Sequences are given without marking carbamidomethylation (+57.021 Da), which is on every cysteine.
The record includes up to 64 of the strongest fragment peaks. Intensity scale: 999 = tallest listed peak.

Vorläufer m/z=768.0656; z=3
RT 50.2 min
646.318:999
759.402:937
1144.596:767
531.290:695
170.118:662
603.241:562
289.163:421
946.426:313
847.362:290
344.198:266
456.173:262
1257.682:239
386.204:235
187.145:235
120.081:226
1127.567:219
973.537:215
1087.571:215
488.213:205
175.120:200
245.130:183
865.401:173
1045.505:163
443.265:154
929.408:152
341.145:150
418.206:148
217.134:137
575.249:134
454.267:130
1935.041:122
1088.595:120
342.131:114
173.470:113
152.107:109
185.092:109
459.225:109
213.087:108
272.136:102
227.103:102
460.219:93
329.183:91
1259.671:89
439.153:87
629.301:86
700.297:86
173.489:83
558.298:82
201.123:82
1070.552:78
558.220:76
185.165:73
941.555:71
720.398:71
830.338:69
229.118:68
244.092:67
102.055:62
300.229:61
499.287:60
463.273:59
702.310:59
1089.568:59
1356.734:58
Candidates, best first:
* DPENFPFVVLGNK(+86.04)IDLENR (fairly confident)
Modified residues: hydroxyisobutyrylation on K13
Calculated mass: 2301.1641 Da
Mass error: +4.7 ppm
Matched intensity: 78%
Cleavages seen: 17 of 18
From protein: Ras-related protein Rab-7a (Rab7a, P51150)
Position in protein: 114-132
Measured neutral mass: 2301.175 Da
Order not fixed by the main ion series: D1-P2
Peaks accounted for:
102.055 → imm E
120.081 → imm F
175.120 → y1
185.092 → a2
201.123 → int ID-28
213.087 → b2
217.134 → int FP-28
227.103 → int PE
229.118 → int ID
244.092 → int EN
245.130 → int FP
272.136 → y2-17
289.163 → y2
329.183 → int NK(+86.04)
341.145 → int PEN
342.131 → b3
344.198 → int PFV
386.204 → int GNK(+86.04)
418.206 → y3
439.153 → b4-17
443.265 → int PFVV
456.173 → b4
488.213 → int PENF
499.287 → int LGNK(+86.04)
531.290 → y4
575.249 → a5
603.241 → b5
646.318 → y5
700.297 → b6
759.402 → y6
830.338 → b7-17
847.362 → b7
929.408 → b8-17
946.426 → b8
973.537 → y7
1045.505 → b9
1070.552 → y8-17
1087.571 → y8
1127.567 → y9-17
1144.596 → y9
1257.682 → y10
1356.734 → y11

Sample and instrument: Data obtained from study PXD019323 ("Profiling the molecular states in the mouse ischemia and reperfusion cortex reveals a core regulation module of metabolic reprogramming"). Organism: Mus musculus. The study examines how lactate accumulating during the ischemia stage of ischemic stroke affects brain injury through protein lysine lactylation. Label-free proteome and lactylproteome profiling compared mouse ischemic cortex from sham mice, mice after 6 h ischemia, and mice after 1.5 h ischemia plus 24 h reperfusion, with three replicates per group. The proteins were cleaved with trypsin. Data were collected with HCD fragmentation on Q Exactive Plus.